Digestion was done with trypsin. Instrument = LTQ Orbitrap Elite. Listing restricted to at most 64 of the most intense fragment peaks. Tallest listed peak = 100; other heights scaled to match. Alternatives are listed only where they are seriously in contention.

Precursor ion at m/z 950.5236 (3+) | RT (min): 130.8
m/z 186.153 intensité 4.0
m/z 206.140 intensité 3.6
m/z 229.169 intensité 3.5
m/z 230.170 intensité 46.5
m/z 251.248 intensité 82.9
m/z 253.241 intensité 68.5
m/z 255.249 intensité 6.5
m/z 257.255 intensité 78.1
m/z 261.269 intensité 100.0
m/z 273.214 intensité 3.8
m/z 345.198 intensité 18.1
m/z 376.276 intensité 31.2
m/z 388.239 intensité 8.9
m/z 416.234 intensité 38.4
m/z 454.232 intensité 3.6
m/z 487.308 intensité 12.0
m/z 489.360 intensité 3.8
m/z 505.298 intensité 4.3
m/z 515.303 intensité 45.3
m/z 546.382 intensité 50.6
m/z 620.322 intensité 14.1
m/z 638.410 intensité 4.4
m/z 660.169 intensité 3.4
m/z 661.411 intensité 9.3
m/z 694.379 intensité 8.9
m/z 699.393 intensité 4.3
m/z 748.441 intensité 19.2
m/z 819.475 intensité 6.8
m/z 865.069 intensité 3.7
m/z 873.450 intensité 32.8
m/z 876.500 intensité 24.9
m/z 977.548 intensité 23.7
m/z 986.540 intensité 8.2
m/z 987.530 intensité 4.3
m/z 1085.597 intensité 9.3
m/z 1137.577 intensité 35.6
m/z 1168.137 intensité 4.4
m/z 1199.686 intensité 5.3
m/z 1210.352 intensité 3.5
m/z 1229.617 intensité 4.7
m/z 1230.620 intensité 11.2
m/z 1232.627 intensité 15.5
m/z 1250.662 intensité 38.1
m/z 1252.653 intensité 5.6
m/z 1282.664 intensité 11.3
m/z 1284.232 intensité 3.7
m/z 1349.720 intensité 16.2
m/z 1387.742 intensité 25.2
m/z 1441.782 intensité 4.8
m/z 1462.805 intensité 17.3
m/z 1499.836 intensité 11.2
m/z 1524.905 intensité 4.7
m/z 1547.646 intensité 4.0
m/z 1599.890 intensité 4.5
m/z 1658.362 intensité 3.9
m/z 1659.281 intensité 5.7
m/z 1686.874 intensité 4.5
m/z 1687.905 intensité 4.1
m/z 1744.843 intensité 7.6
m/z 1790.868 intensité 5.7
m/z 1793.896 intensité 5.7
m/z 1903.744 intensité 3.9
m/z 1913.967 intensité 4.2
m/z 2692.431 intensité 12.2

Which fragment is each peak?
376.276 (y1 +K[TMT6plex]), 489.360 (y2 +I), 546.382 (y3 +G), 661.411 (y4 +D), 748.441 (y5 +S), 819.475 (y6 +A), 876.500 (y7 +G), 977.548 (y8 +T), 1137.577 (y9 +C[Carbamidomethyl]), 1250.662 (y10 +L), 1349.720 (y11 +V), 1462.805 (y12 +I), 1793.896 (y15 +SED), 1168.137 (y18^2 +PSK[TMT6plex]), 345.198 (b1 +[TMT6plex]-D), 416.234 (b2 +A), 515.303 (b3 +V), 699.393 (b5 +PS), 1387.742 (b9), 694.379 (b9^2), 1599.890 (b11 +IV), 987.530 (b14^2 +LC[Carbamidomethyl]T), 388.239 (a2), 487.308 (a3), 873.450 (internal PSK[TMT6plex]SED), 230.170 (tag ion)

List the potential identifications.
[TMT6plex]-DAVPSK[TMT6plex]SEDIVLC[Carbamidomethyl]TGASDGIK[TMT6plex]
Match probability: 99%

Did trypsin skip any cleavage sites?
missed=1; after K6.

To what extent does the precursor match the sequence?
Expected m/z 950.5226; deviation +1.0 ppm.

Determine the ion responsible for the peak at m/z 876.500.
Identity of m/z 876.500: y7 - the last 7 residues (GASDGIK), charge 1+.

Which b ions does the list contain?
b1, b2, b3, b5, b9, b11 and b14.